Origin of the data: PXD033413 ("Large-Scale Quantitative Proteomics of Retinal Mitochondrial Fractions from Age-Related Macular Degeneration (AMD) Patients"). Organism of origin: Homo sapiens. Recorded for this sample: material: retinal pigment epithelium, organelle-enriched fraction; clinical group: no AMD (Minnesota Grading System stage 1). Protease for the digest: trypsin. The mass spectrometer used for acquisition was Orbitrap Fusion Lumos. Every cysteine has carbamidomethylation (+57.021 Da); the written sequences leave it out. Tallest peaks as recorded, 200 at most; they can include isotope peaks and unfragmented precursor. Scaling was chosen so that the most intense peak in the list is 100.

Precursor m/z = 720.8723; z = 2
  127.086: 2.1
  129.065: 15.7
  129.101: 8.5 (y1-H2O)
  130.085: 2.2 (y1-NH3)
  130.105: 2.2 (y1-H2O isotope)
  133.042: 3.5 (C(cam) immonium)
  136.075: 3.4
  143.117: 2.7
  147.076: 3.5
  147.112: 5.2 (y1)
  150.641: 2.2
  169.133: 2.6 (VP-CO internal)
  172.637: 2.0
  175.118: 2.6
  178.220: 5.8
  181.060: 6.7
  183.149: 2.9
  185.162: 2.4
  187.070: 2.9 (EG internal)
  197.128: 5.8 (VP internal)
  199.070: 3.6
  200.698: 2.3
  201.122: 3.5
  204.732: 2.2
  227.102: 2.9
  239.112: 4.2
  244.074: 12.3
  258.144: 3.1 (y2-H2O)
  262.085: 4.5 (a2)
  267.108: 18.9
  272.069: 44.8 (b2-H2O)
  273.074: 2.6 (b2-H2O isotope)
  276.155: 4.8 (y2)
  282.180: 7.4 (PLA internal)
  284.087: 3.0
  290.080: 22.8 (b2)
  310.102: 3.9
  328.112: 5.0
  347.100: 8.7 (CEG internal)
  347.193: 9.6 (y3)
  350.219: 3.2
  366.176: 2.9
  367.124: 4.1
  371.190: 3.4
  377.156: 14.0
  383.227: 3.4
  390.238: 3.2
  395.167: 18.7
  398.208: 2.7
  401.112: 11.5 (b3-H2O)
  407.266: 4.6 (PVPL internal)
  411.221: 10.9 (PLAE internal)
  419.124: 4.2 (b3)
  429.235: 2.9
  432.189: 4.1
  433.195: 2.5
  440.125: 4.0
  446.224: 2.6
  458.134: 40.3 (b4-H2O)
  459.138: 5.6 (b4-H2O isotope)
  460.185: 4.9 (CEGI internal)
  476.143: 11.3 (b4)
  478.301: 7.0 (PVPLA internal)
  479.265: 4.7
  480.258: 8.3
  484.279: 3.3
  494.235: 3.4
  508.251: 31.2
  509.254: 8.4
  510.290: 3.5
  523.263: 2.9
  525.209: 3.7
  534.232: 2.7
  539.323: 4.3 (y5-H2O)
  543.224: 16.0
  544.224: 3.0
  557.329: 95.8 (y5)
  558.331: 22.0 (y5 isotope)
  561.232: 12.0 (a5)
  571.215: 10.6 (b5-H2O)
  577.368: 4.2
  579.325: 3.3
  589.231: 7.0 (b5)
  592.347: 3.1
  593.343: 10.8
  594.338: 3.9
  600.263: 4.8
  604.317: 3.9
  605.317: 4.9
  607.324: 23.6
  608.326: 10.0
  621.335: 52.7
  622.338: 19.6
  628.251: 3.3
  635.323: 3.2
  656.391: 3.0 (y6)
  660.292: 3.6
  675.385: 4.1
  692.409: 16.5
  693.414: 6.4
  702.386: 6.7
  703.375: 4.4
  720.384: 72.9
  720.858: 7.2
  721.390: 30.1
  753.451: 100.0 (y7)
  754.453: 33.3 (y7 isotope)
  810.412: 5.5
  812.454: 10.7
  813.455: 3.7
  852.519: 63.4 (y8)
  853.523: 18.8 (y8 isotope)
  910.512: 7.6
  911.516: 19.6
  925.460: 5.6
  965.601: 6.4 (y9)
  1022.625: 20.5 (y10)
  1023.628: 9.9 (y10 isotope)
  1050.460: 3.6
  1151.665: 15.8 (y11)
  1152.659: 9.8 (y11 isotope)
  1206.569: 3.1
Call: ECEGIVPVPLAEK
Reliability: firm, 99%
PTMs: only the fixed ones
Elemental formula: C63H105N15O21S
Calculated monoisotopic mass: 1439.7330 Da
Share of listed intensity explained: 51%
Species: Homo sapiens
Neutral mass: 1439.730 Da
Order not shown by the fragments: E1-C2, P9-L10